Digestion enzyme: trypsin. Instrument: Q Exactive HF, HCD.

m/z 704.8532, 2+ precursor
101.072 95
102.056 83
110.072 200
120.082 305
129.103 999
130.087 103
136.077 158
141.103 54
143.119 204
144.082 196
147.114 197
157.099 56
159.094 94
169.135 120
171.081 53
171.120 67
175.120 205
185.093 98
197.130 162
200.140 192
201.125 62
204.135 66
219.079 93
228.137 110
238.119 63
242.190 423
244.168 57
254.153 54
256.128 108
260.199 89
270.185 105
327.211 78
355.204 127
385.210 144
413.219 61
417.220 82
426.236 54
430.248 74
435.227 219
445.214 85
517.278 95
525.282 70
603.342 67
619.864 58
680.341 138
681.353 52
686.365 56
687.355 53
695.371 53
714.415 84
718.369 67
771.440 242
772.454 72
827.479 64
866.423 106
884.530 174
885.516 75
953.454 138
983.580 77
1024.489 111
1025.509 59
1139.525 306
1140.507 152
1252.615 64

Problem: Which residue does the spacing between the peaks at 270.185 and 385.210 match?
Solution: The difference is 115.025, which corresponds to aspartate (D), residue mass 115.027.

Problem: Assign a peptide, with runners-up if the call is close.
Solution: (cam)-VLDASWYSPGTR
Confidence: 0.90
Close rivals: nothing close

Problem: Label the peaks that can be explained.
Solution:
- a1, 129.103
- a2, 242.190
- y10, 1139.525
- y1, 175.120
- Imm-Y, 136.077
- b3, 385.210
- y6, 680.341
- y8, 953.454
- y9, 1024.489
- y7, 866.423
- b2, 270.185
- y5, 517.278
- Imm-W, 159.094
- y4, 430.248
- y11, 1252.615
- y4-NH3, 413.219
- b1, 157.099